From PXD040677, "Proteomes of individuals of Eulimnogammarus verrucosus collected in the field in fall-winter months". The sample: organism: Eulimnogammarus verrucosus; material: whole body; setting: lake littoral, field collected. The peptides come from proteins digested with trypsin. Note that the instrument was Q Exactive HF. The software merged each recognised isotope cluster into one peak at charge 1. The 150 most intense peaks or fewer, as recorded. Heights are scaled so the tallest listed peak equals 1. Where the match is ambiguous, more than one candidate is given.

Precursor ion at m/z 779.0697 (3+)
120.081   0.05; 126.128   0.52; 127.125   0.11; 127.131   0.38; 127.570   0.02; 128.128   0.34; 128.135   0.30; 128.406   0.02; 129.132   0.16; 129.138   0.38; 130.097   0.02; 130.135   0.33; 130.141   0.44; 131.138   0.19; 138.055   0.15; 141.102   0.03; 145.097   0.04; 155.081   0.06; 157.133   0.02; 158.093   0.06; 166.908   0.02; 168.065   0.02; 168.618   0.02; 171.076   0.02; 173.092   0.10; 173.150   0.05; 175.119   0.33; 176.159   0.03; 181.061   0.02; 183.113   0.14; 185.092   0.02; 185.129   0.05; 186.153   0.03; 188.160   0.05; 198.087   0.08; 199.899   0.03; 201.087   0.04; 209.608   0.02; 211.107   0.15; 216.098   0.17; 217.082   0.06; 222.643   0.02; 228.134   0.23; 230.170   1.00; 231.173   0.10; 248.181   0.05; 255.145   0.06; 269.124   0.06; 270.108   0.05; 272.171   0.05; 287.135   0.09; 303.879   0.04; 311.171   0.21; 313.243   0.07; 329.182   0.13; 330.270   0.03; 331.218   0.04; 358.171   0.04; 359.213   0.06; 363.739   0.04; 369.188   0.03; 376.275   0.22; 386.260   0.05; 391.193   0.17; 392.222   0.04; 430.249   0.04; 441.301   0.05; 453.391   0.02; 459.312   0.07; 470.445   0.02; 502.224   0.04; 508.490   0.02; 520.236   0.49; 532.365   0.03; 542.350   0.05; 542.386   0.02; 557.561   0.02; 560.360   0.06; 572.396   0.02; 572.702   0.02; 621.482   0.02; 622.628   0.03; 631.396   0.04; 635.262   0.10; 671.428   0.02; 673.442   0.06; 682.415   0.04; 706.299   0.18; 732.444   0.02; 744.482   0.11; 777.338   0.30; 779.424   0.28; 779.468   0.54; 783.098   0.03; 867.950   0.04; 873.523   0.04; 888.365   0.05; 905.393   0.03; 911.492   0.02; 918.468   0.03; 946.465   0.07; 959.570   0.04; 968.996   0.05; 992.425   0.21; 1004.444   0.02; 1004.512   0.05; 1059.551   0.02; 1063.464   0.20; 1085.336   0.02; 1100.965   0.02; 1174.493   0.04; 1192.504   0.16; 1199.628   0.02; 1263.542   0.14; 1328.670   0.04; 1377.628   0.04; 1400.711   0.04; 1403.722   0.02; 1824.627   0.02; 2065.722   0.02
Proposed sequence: LNTATTK(+229.16)LAEASQAADESER, probability 0.99
PTMs: a TMT 6/10/11-plex tag on K7
Calculated mass: 2334.1866 Da
Explained intensity: 71%
Measured neutral mass: 2334.187 Da
Residues whose order the peaks leave open: L1-N2, A4-K7, S18-E19
Peak identities: 126.128 = reporter, 127.125 = reporter, 127.131 = reporter, 128.128 = reporter, 128.135 = reporter, 129.132 = reporter, 129.138 = reporter, 130.135 = reporter, 130.141 = reporter, 131.138 = reporter, 145.097 = int. TA-CO, 155.081 = int. TA-H2O, 157.133 = int. LA-CO, 158.093 = y1-NH3, 173.092 = int. TA, 175.119 = y1, 185.129 = int. LA, 198.087 = int. NT-H2O, 201.087 = int. AE, 211.107 = b2-NH3, 216.098 = int. NT, 217.082 = int. ES, 228.134 = b2, 230.170 = intact tag, 231.173 = intact tag M+1, 287.135 = y2-NH3, 311.171 = b3-H2O, 329.182 = b3, 358.171 = int. ASQA, 391.193 = y3, 441.301 = int. TK(+229.16)-H2O, 459.312 = int. TK(+229.16), 502.224 = y4-H2O, 520.236 = y4, 542.350 = int. TTK(+229.16)-H2O, 542.386 = int. K(+229.16)LA, 560.360 = int. TTK(+229.16), 572.396 = int. TK(+229.16)L, 631.396 = int. ATTK(+229.16), 635.262 = y5, 671.428 = int. K(+229.16)LAE, 673.442 = int. TTK(+229.16)L, 706.299 = y6, 777.338 = y7, 888.365 = y8-NH3, 905.393 = y8, 959.570 = b7, 992.425 = y9, 1063.464 = y10, 1174.493 = y11-H2O, 1192.504 = y11, 1263.542 = y12